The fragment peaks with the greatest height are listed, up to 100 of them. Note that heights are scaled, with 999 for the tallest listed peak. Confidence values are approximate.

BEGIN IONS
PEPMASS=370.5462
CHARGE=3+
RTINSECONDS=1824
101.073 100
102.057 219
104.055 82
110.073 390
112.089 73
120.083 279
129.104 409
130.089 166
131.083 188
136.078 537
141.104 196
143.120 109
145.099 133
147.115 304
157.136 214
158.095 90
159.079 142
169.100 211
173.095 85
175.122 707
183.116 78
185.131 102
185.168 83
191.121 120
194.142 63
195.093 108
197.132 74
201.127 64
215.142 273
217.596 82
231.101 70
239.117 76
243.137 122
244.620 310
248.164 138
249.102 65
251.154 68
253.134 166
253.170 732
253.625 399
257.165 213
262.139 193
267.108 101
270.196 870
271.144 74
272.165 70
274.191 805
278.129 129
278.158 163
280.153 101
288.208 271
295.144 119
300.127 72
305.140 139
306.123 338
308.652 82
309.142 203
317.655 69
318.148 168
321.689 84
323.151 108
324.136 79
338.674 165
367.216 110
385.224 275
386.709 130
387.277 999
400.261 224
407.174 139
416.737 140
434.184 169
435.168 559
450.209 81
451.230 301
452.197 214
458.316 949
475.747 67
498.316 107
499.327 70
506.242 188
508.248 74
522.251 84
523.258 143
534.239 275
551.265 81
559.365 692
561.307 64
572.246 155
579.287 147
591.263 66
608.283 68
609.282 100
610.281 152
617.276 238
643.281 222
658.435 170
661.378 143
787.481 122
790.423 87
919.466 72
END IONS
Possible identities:
* QGHEVTAIVR [99%]
Formula: C47H80N16O15; Precursor mass error: +16.1 ppm; Explained intensity: 39%; Bond coverage: 7 of 9; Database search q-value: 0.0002; Measured neutral mass: 1108.617 Da
Fragment matches: 387.28 is y3, 458.32 is y4, 274.19 is y2, 175.12 is y1, 559.37 is y5, 435.17 is b4-NH3, 110.07 is imm H, 306.12 is b3-NH3, 534.24 is b5-NH3, 102.06 is imm E, 452.20 is b4, 257.17 is y2-NH3, 658.44 is y6, 434.18 is b4-H2O, 318.15 is b6-NH3 2+, 305.14 is b3-H2O, 787.48 is y7, 323.15 is b3, 101.07 is a1, 158.10 is a2, 217.60 is b4-H2O 2+, 551.27 is b5, 324.14 is int GHE, 112.09 is imm R-NH3, 272.17 is int VTA, 317.66 is b6-H2O 2+, 194.14 is y3 2+

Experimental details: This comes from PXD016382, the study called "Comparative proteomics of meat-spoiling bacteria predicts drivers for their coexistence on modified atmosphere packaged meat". Conditions of this sample: material: bacterial cells; medium: meat simulation medium; time: exponential growth phase. Digestion enzyme: trypsin. Spectra from Q Exactive HF-X, fragmentation method HCD.